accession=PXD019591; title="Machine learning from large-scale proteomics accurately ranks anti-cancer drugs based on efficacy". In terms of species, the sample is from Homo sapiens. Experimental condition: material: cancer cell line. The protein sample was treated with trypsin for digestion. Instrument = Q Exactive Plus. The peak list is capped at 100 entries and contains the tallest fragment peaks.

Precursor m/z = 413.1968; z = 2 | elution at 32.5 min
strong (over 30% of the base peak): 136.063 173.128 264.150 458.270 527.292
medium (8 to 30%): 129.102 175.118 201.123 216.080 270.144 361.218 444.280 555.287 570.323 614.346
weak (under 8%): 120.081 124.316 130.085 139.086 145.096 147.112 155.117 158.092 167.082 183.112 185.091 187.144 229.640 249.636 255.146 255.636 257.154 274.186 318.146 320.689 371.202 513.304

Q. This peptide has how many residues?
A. 7 amino acid residues.

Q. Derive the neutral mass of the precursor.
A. From (m/z − 1.00728) × 2 we get 824.379 Da.

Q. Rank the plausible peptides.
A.
1) SLS(+79.97)PSVR (secure)

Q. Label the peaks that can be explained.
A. y1-NH3 (158.092) | internal PS-H2O (167.082) | a2 (173.128) | y1 (175.118) | b2-H2O (183.112) | internal PS (185.091) | b2 (201.123) | y4++ (229.640) | y5-H3PO4++ (264.150) | b3-H3PO4 (270.144) | y2 (274.186) | y6-H3PO4++ (320.689) | y3 (361.218) | y4 (458.270) | y5-H3PO4 (527.292)

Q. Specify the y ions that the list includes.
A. y1, y2, y3 and y4.

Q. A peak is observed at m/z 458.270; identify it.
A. m/z 458.270: y4, the last 4 residues (PSVR), charge 1+.

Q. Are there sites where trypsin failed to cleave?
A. No missed cleavages.

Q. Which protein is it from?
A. Rho guanine nucleotide exchange factor 17 (ARHGEF17, Q96PE2), residues 77 to 83.